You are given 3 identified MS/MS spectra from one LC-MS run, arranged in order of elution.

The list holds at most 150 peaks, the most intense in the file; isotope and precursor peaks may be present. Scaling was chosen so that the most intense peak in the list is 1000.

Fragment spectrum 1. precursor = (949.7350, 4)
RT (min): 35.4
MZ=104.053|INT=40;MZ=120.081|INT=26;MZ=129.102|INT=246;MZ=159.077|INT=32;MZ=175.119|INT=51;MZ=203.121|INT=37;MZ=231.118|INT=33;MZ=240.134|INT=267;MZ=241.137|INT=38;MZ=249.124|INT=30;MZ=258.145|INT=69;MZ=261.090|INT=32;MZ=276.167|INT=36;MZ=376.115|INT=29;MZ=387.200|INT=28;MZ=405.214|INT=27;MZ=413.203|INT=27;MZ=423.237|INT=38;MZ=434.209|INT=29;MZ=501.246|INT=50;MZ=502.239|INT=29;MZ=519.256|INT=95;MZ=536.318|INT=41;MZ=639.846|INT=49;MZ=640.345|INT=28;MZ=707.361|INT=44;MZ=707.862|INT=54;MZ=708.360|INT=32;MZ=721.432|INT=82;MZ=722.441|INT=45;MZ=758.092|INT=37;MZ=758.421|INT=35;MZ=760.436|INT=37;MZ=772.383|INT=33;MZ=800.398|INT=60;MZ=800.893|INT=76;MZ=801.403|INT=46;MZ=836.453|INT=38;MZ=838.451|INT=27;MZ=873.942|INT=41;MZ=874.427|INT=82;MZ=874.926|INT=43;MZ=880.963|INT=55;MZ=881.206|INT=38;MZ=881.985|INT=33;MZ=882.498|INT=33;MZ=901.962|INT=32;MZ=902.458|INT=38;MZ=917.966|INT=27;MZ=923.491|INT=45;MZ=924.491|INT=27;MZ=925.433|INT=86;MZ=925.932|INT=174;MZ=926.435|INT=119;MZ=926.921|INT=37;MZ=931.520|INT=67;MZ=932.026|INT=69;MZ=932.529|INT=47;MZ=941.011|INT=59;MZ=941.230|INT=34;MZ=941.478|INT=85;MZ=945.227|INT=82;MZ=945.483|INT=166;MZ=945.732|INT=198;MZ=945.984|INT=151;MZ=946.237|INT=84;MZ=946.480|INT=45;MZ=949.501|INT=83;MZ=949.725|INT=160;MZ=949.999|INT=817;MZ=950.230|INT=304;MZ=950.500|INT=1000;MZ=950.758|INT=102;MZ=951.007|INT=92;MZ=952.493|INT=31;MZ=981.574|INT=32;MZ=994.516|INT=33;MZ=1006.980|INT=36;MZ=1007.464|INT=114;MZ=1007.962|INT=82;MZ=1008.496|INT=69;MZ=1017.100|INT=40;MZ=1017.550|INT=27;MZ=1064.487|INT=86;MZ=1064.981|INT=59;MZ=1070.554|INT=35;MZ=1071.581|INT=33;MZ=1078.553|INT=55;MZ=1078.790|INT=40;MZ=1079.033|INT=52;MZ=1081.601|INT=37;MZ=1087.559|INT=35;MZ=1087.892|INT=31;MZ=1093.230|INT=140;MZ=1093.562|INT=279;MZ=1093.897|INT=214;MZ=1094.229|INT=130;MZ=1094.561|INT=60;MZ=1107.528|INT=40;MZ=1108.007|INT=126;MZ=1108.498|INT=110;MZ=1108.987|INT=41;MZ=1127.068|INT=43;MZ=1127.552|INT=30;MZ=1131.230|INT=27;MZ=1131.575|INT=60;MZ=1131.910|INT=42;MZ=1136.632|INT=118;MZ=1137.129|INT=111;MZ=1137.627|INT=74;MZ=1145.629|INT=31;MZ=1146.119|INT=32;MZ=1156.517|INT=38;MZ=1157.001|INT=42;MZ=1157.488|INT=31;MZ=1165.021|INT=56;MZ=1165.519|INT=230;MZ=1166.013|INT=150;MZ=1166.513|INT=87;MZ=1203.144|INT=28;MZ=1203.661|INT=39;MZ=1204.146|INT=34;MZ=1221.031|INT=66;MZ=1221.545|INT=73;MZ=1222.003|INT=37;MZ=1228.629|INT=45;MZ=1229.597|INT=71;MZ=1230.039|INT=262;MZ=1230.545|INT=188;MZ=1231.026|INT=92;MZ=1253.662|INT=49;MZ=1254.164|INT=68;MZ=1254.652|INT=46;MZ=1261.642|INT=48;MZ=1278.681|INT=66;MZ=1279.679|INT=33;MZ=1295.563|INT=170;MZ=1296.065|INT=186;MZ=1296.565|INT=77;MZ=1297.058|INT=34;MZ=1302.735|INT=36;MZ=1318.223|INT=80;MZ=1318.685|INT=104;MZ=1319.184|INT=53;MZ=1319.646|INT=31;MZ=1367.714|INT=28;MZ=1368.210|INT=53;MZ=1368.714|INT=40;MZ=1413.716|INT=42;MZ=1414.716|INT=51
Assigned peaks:
1093.562 → y29^3 M+1
1093.897 → y29^3 M+2
945.732 → p-NH3^4 M+1
945.483 → p-NH3^4
945.984 → p-NH3^4 M+2
1093.230 → y29^3
1094.229 → y29^3 M+3
1136.632 → y20-H2O^2
1137.129 → y20-H2O^2 M+1
519.256 → b4
946.237 → p-NH3^4 M+3
945.227 → p-H2O^4
1137.627 → y20-H2O^2 M+2
932.026 → y16^2 M+1
1254.164 → y22^2 M+1
931.520 → y16^2
1278.681 → y11
1368.210 → y24^2 M+1
175.119 → y1
501.246 → b4-H2O
1253.662 → y22^2
639.846 → y11^2
1261.642 → y11-NH3
932.529 → y16^2 M+2
1413.716 → b25-H2O^2
104.053 → imm(M)
1368.714 → y24^2 M+2
760.436 → y13^2
881.985 → y15^2
1279.679 → y11 M+1
952.493 → y8
1145.629 → y20^2
249.124 → a2
502.239 → b4-NH3
1367.714 → y24^2
387.200 → b3-H2O
1203.144 → y21^2
640.345 → y11^2 M+1
838.451 → y7
405.214 → b3
413.203 → internal PSLD
1131.230 → y30^3
120.081 → imm(F)
Peptide matches:
  EFKNPSLDMVETDEEAVVKDLKPTKNGQTYTIR, probability 85%
  another sequence or form, probability 15%
Modified residues: none | Mass error: +1.9 ppm | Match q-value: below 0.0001
Probably co-isolated: GTVMEDSNYCFGEGGAGTFSDGKLFTR, 3+, precursor 949.42. Ions: b2 159.077, b3 258.145, y2 276.167, y3 423.237, y4 536.318, y6 721.432, y8 923.491, y11 1228.629

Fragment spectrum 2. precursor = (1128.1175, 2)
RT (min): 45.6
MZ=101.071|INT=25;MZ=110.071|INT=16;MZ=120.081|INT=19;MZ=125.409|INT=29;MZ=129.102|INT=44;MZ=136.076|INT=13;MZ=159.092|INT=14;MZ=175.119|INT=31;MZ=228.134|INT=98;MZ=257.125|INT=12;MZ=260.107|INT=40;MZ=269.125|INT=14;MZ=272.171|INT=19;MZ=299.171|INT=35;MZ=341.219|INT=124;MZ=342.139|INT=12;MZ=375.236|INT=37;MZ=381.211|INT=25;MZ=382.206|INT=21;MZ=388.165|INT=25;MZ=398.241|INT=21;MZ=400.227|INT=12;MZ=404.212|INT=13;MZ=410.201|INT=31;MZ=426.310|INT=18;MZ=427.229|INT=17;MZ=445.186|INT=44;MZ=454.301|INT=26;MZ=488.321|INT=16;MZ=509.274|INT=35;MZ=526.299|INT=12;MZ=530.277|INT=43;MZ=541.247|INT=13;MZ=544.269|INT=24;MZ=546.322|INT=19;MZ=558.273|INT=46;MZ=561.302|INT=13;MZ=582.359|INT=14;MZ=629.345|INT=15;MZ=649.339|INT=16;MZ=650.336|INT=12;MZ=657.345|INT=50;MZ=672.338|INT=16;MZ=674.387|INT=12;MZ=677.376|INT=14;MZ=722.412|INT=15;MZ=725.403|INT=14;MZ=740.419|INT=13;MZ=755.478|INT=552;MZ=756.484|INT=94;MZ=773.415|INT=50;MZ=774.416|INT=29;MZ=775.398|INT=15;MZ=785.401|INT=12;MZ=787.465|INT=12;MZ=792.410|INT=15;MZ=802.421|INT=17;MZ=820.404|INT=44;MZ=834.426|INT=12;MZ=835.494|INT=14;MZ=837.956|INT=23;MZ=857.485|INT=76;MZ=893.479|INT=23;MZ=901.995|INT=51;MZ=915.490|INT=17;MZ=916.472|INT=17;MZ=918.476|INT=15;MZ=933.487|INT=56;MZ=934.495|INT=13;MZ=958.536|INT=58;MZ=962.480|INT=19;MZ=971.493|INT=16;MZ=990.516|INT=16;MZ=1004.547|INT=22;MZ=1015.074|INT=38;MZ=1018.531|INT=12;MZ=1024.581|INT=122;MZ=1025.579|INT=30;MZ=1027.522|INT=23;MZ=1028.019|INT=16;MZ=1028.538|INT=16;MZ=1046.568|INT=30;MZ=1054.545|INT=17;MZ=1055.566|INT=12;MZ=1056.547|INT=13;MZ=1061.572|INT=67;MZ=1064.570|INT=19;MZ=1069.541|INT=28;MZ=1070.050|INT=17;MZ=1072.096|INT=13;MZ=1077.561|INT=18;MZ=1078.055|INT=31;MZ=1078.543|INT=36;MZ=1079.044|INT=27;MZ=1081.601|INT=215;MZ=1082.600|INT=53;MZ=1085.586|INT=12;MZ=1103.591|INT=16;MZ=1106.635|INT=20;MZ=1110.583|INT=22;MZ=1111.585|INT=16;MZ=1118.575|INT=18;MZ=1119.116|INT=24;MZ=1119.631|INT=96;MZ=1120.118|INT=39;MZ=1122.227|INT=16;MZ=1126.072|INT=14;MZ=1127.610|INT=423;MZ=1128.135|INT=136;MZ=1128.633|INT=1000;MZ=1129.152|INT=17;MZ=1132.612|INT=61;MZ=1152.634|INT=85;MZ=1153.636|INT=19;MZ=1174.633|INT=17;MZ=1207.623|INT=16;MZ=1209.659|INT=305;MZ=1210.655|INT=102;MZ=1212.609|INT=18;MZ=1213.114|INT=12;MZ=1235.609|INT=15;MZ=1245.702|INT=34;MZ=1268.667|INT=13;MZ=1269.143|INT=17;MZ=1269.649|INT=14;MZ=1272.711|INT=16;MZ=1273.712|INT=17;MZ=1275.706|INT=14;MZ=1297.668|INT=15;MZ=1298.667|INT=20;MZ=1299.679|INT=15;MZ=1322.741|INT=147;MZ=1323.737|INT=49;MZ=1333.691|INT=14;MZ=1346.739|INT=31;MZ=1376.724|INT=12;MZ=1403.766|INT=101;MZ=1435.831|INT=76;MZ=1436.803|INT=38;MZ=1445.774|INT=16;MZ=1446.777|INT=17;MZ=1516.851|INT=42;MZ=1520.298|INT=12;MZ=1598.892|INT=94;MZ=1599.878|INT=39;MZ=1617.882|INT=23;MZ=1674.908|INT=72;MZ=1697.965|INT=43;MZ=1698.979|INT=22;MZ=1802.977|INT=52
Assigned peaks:
755.478 → y7
1209.659 → y13
1081.601 → y11
1322.741 → y14
1024.581 → y10
1210.655 → y13 M+1
1598.892 → y16
756.484 → y7 M+1
1152.634 → y12
1435.831 → y15
933.487 → b8
1082.600 → y11 M+1
657.345 → b6
1323.737 → y14 M+1
558.273 → b5
445.186 → b4
820.404 → b7
530.277 → a5
1697.965 → y17
260.107 → b2
375.236 → y3
299.171 → internal QGI
175.119 → y1
1046.568 → b9
1025.579 → y10 M+1
101.071 → imm(Q)
388.165 → b3
1119.116 → p-H2O^2
1698.979 → y17 M+1
398.241 → internal QGIV
1064.570 → y11-NH3
1153.636 → y12 M+1
1174.633 → b11
427.229 → internal QQGI
488.321 → y4
1103.591 → b10
792.410 → a7
629.345 → a6
541.247 → b5-NH3
934.495 → b8 M+1
136.076 → imm(Y)
1085.586 → b10-H2O
257.125 → internal QQ
Peptide matches:
  MQQGIVYLLGAGPGDPGLITVR, probability 99%
Modified residues: none | Mass error: +2.7 ppm | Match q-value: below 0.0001

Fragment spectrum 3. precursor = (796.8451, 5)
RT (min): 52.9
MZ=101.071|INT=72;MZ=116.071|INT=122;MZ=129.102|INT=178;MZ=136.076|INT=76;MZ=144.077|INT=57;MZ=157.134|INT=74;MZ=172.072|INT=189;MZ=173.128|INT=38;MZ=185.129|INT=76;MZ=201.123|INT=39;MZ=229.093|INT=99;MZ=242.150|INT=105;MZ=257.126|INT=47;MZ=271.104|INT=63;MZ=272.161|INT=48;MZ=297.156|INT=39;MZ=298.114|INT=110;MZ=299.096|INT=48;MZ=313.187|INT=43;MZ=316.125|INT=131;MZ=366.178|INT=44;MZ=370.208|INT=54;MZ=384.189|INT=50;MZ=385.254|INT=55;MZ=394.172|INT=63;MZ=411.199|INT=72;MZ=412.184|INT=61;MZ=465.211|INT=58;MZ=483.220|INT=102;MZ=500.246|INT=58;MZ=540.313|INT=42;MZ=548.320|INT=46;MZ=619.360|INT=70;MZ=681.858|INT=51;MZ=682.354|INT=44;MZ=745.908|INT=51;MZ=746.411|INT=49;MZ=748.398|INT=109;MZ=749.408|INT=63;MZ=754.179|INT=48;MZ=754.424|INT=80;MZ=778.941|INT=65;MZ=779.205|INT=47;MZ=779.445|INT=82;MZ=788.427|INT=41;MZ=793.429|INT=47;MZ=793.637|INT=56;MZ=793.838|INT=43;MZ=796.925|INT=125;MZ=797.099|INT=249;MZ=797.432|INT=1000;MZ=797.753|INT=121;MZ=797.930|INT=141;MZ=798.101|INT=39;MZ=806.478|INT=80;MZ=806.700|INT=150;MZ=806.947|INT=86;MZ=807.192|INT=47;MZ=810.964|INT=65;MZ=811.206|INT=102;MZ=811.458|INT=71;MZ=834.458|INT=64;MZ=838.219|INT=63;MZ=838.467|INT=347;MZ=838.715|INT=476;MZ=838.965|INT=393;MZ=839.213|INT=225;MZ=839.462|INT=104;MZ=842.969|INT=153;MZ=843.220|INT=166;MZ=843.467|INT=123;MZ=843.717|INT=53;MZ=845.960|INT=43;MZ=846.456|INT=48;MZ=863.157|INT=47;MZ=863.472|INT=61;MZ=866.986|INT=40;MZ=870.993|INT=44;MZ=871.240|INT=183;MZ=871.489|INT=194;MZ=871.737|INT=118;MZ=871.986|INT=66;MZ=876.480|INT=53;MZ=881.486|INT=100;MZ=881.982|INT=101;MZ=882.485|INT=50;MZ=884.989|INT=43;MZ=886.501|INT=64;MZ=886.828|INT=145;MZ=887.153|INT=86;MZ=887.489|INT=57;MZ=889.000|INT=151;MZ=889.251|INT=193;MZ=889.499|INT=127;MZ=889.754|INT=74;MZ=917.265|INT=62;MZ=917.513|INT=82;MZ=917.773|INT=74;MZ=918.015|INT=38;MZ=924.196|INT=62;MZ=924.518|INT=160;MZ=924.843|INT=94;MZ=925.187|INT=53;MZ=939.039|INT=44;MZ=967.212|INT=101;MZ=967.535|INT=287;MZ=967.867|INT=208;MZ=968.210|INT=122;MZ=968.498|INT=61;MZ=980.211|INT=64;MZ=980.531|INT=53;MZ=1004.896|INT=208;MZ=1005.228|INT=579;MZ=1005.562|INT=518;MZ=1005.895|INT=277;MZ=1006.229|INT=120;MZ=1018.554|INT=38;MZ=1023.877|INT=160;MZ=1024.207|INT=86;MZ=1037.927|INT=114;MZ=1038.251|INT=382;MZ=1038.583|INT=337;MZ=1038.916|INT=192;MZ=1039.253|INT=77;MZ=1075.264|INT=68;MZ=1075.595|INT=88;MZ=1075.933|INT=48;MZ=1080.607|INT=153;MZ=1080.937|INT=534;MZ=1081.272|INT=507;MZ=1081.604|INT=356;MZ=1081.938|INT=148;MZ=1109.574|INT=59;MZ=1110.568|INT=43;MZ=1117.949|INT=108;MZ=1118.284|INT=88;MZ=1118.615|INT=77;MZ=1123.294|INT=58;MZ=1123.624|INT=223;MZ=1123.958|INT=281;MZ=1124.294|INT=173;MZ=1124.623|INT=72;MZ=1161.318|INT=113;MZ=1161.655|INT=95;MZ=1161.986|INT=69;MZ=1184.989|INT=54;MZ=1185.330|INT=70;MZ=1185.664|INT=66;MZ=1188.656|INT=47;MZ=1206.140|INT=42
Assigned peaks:
1005.228 → y27^3 M+1
1080.937 → y29^3 M+1
1005.562 → y27^3 M+2
1081.272 → y29^3 M+2
1081.604 → y29^3 M+3
1123.958 → y30^3 M+2
1005.895 → y27^3 M+3
1123.624 → y30^3 M+1
1004.896 → y27^3
172.072 → b2
1124.294 → y30^3 M+3
1080.607 → y29^3
886.828 → y24^3 M+1
316.125 → b4
1037.927 → y28^3
298.114 → b4-H2O
748.398 → y6
483.220 → b6-NH3
881.982 → y16^2 M+1
967.212 → y26^3
881.486 → y16^2
229.093 → b3
136.076 → imm(Y)
101.071 → imm(Q)
411.199 → b5-H2O
619.360 → y5
886.501 → y24^3
749.408 → y6 M+1
924.196 → y25^3
412.184 → b5-NH3
968.498 → b10
1109.574 → y20^2
1123.294 → y30^3
500.246 → b6
144.077 → a2
793.637 → p-NH3^5 M+1
385.254 → y3
370.208 → internal LQQ
876.480 → y7
745.908 → y13^2
681.858 → y12^2
882.485 → y16^2 M+2
746.411 → y13^2 M+1
299.096 → b4-NH3
272.161 → internal SLA
846.456 → y15^2 M+1
793.429 → p-NH3^5
548.320 → y4
682.354 → y12^2 M+1
313.187 → internal ALQ
793.838 → p-NH3^5 M+2
845.960 → y15^2
1018.554 → y9
Peptide matches:
  NGGSLALQQVLELAVLRDDLIASLKNTEAAKEAYPLR, probability 99%
Modified residues: none | Mass error: +3.7 ppm | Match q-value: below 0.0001

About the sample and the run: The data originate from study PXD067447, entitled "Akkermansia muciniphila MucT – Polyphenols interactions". The sample under study is from Akkermansia muciniphila ATCC BAA-835. The sample: strain: MucT (ATCC BAA-835); material: cells; medium: basal medium; treatment: vehicle control; time: 21 h. Enzyme: trypsin. Acquisition: HCD on Orbitrap Exploris 480.